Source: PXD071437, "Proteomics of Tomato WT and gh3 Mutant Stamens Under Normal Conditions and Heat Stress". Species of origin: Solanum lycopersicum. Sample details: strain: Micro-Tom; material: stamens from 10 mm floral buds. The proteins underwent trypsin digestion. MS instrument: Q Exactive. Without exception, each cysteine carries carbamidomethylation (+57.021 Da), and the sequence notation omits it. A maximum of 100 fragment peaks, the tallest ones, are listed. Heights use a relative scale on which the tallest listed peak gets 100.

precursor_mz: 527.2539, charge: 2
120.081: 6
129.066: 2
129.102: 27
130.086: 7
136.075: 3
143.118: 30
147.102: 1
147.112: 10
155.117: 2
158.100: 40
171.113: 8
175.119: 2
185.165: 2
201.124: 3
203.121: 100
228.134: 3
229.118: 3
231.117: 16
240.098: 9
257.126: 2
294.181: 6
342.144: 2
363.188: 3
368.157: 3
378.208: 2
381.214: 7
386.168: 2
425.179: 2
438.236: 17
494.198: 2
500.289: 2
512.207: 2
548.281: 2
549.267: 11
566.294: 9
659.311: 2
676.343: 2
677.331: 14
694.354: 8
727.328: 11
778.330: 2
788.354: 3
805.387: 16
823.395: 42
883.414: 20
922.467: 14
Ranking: {"MVEQQGSFK": "99%"}
Mods: none
Elemental formula: C45H72N12O15S
Calculated monoisotopic mass: 1052.4961 Da
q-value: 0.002
Organism: Solanum lycopersicum
Measured neutral mass: 1052.493 Da
Residues the ladder does not order: none
Fragment annotation: 120.081: Imm-F | 129.102: y1-H2O | 130.086: y1-NH3 | 147.112: y1 | 201.124: int. VE-CO | 203.121: a2 | 229.118: int. VE | 231.117: b2 | 257.126: int. QQ | 294.181: y2 | 368.157: int. EQQ-H2O | 381.214: y3 | 386.168: int. EQQ | 438.236: y4 | 548.281: y5-H2O | 549.267: y5-NH3 | 566.294: y5 | 676.343: y6-H2O | 677.331: y6-NH3 | 694.354: y6 | 805.387: y7-H2O | 823.395: y7 | 922.467: y8